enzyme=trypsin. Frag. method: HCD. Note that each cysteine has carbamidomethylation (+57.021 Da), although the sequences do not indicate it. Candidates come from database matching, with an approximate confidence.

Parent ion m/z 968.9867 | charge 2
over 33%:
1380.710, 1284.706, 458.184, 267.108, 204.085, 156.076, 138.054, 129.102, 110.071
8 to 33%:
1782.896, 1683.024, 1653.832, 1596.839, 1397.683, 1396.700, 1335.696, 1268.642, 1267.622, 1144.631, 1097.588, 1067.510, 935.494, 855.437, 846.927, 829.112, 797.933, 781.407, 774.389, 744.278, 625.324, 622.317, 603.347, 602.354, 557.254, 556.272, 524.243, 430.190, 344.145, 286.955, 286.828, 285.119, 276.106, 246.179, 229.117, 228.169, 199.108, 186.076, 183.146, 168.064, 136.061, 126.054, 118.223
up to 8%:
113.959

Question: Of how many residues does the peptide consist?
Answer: It contains 17 residues.

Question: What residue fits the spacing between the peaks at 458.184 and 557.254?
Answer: A residue mass of 99.068, that of valine (V), matches the observed gap of 99.070.

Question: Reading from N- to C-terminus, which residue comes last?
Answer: Histidine, i.e. H.

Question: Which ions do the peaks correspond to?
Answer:
- imm(H), 110.071
- y1, 156.076
- b2, 229.117
- y2-H2O, 267.108
- y2, 285.119
- b3, 344.145
- a4, 430.190
- b4, 458.184
- y4-NH3, 524.243
- internal PSDQK, 556.272
- b5, 557.254
- y11-H2O++, 625.324
- y9, 1067.510
- b10, 1097.588
- y11, 1267.622
- y12, 1380.710
- b13, 1396.700

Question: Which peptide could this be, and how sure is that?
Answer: VEDNVLTVARPSDQKEH
Estimated confidence: 0.99

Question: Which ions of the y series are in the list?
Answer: y1, y2, y9, y11 and y12.

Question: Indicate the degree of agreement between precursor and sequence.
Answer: Calc. m/z 968.9898, error -3.2 ppm.